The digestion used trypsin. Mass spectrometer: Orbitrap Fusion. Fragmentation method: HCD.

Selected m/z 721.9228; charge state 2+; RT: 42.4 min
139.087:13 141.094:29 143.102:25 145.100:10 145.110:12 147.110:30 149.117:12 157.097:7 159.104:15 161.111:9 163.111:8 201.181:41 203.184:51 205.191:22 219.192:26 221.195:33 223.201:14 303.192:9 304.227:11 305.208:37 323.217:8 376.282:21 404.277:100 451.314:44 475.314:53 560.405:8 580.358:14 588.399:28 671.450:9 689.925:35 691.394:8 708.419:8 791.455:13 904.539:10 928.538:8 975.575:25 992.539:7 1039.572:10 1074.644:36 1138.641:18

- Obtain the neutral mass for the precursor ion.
  Result 1441.831 Da; calc: (m/z − 1.00728) × 2.

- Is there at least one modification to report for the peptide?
  Yes, report an iTRAQ 8-plex tag on the N-terminus and an iTRAQ 8-plex tag on K7.

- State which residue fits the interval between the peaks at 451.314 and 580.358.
  Between the peaks lies a gap of 129.044, matching glutamate (E), for which the residue mass is 129.043.

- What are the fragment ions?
  451.314 → y1
580.358 → y2
1039.572 → y6
404.277 → b1
992.539 → b6
376.282 → a1

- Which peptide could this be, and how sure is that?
  (itraq8)-VLSQMEK(itraq8)
Confidence: 90%
Could also be: (itraq8)-VLSMQEK(itraq8), probability 5%
The peaks leave doubt about the order of one residue pair.